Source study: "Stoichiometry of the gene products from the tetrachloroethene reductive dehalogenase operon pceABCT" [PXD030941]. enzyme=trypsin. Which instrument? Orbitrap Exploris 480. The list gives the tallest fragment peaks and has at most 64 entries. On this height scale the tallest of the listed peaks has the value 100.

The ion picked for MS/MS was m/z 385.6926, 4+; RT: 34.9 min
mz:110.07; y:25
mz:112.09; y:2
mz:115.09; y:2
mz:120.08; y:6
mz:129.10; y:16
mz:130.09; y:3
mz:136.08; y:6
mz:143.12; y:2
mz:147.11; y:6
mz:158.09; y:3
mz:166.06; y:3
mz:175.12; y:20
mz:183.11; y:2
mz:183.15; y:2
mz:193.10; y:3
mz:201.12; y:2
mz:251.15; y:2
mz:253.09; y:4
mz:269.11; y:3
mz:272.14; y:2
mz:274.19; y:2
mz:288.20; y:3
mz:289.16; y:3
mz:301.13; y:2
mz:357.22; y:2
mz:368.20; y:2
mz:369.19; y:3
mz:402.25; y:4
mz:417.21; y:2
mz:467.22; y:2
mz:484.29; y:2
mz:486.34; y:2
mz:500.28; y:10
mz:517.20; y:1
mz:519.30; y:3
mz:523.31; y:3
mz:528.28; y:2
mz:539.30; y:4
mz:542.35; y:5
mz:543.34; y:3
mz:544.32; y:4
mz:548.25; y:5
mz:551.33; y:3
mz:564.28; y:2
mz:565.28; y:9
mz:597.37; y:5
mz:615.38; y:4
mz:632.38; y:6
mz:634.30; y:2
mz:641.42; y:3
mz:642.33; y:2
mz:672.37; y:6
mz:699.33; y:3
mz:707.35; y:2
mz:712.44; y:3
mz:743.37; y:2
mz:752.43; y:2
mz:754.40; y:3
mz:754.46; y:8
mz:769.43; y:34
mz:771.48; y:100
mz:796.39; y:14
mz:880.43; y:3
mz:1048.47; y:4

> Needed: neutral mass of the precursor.
1538.741 Da; that is (m/z − 1.00728) times 4.

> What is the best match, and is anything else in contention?
KVTYHDPC[Carbamidomethyl]HLNR
Conf.: near certain, 99%

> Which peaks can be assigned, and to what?
- 175.12: y1
- 289.16: y2
- 402.25: y3
- 539.30: y4
- 699.33: y5
- 796.39: y6
- 1048.47: y8
- 158.09: y1-NH3
- 272.14: y2-NH3
- 517.20: internal-TYHD
- 110.07: imm(H)
- 112.09: imm(R-NH3)
- 136.08: imm(Y)

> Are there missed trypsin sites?
The number of missed sites is 1: after K1.

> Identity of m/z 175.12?
It is y1 at m/z 175.12: the last residue (R), charge 1+.

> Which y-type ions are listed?
y1, y2, y3, y4, y5, y6 and y8.